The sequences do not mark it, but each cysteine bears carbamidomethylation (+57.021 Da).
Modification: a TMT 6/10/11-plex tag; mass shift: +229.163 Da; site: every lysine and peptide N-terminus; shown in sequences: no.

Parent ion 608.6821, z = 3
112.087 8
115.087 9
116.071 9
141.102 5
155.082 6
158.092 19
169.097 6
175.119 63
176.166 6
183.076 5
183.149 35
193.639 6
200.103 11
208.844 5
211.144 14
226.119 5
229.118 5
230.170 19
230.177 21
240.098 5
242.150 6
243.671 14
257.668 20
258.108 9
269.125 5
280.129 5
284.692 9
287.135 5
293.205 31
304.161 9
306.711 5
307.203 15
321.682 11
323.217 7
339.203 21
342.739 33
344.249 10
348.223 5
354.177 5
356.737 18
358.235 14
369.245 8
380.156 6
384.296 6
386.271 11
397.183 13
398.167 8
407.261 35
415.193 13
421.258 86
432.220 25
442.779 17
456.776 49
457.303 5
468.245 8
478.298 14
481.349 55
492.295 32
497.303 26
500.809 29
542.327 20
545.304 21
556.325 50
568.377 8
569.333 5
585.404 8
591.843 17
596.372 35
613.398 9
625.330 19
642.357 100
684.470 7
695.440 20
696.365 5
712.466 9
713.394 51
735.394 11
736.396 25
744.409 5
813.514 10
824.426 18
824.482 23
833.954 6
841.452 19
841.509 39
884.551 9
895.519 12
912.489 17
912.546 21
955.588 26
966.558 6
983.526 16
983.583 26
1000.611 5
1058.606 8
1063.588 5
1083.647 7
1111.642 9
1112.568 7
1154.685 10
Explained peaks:
mz,ion
112.09,imm R-NH3
141.10,int AP-CO
158.09,y1-NH3
169.10,int AP
175.12,y1
183.15,int PI-CO
193.64,b1++
200.10,int AQ
211.14,int PI
229.12,int VE
230.17,whole tag
240.10,int QE-H2O
242.15,int IQ
257.67,b2++
258.11,int QE
287.14,y2-NH3
304.16,y2
307.20,b3++
321.68,y5++
339.20,int PIQ
348.22,b4-NH3++
356.74,b4++
386.27,b1
415.19,y3-NH3
421.26,b5++
432.22,y3
456.78,b6++
468.25,int PIQE
492.30,b7++
497.30,b2-NH3
545.30,y4
556.33,b8++
585.40,a3
591.84,b9++
596.37,b3-NH3
613.40,b3
625.33,y5-NH3
642.36,y5
684.47,a4
695.44,b4-NH3
696.37,y6-NH3
712.47,b4
713.39,y6
813.51,a5
824.43,y7-NH3
824.48,b5-NH3
841.45,y7
841.51,b5
884.55,a6
895.52,b6-NH3
912.49,y8
912.55,b6
955.59,a7
966.56,b7-NH3
983.53,y9
983.58,b7
1083.65,a8
1111.64,b8
1112.57,y10
Best candidate: RQVVEAAQAPIQER
Probability: 99%
Close rivals: none in contention
Mods: only the fixed ones
Chemical formula: C75[13C]4H135N24[15N]O24
Calculated monoisotopic mass: 1823.0216 Da
Precursor mass error: +1.6 ppm
Explained intensity: 70%
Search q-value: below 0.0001
From protein: Ladinin-1 (LAD1, O00515)
Precursor neutral mass: 1823.024 Da
Stretches of unproven order: none

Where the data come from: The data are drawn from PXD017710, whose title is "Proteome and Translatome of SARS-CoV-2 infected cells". This sample is of Homo sapiens origin. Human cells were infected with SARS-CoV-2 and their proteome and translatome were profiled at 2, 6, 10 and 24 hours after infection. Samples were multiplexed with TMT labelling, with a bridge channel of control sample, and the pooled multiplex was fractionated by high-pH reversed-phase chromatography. For digestion, trypsin was used. Mass spectrometer: Q Exactive HF. Fragmentation method: HCD.